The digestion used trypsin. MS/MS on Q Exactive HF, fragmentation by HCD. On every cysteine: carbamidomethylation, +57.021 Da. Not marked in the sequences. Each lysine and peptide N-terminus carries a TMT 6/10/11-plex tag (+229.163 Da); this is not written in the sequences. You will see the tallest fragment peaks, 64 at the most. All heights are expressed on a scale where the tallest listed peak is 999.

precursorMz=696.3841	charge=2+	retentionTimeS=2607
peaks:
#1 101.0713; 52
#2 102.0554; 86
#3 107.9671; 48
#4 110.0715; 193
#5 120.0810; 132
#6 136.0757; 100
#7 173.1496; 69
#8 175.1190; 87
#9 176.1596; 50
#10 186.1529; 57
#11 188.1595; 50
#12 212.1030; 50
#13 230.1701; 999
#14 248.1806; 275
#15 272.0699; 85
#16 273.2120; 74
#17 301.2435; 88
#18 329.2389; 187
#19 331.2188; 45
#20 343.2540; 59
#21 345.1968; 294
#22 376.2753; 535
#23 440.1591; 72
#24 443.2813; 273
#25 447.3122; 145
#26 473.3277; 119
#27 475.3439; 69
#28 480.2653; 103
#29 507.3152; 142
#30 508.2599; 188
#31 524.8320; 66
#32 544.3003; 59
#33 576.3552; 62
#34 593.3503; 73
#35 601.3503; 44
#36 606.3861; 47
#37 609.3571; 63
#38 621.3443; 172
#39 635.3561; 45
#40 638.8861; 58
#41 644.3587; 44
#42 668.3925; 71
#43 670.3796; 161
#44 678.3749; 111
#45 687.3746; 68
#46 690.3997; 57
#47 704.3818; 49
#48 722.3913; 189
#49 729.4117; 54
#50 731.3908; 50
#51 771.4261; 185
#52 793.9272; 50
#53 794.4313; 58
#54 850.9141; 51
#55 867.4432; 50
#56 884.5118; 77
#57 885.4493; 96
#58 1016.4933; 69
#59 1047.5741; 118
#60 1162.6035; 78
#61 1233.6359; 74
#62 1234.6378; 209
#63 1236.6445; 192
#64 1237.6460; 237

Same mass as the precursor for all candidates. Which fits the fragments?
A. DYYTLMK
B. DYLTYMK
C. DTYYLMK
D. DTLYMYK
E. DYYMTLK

B; DYLTYMK. b and y ions matched to peaks: 8 for A, 12 for B, 6 for C, 6 for D and 6 for E.

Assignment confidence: 0.99
Ion assignments: immonium Y 136.08 | intact tag 230.17 | b1 345.20 | y1 376.28 | a2 480.27 | y2 507.32 | b2 508.26 | a3 593.35 | b3 621.34 | y3 670.38 | precursor-H2O(2+) 687.37 | b4-H2O 704.38 | b4 722.39 | y4 771.43 | b5-H2O 867.44 | y5 884.51 | b5 885.45 | b6 1016.49 | y6 1047.57